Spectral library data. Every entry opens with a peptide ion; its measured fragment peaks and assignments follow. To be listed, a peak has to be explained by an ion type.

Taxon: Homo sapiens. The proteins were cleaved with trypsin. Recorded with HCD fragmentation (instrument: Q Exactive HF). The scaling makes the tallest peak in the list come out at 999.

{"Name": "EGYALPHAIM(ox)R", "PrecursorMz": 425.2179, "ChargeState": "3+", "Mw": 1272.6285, "ions": [[136.076, 999, "immonium Y"], [169.061, 97, "b2-H2O"], [175.119, 79, "y1"], [290.172, 56, "y5-CH4SO++"], [292.130, 44, "int. GYA"], [306.157, 21, "int. PHA"], [322.171, 72, "y5++"], [332.125, 82, "b3-H2O"], [338.698, 53, "y6-CH4SO++"], [370.698, 107, "y6++"], [371.240, 28, "y3-CH4SO"], [403.161, 20, "b4-H2O"], [435.239, 34, "y3"], [442.277, 180, "y4-CH4SO"], [506.276, 161, "y4"], [579.339, 65, "y5-CH4SO"], [643.335, 44, "y5"], [676.390, 147, "y6-CH4SO"], [740.389, 95, "y6"]]}
Chance of being right: 99%

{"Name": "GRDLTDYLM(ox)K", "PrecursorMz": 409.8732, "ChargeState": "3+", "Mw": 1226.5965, "ions": [[129.102, 999, "y1-H2O"], [130.087, 418, "y1-NH3"], [136.076, 717, "immonium Y"], [147.113, 512, "y1"], [197.103, 122, "b2-NH3"], [214.130, 95, "b2"], [230.150, 240, "y2-CH4SO"], [263.146, 188, "b5-H2O++"], [294.148, 331, "y2"], [329.157, 728, "b3"], [343.234, 202, "y3-CH4SO"], [392.181, 256, "int. DYL"], [407.232, 235, "y3"], [414.246, 192, "a4"], [442.241, 311, "b4"], [506.298, 181, "y4-CH4SO"], [525.279, 114, "b5-H2O"], [543.287, 67, "b5"], [570.296, 150, "y4"], [621.323, 135, "y5-CH4SO"], [658.315, 308, "b6"], [685.320, 66, "y5"]]}
Chance of being right: 99%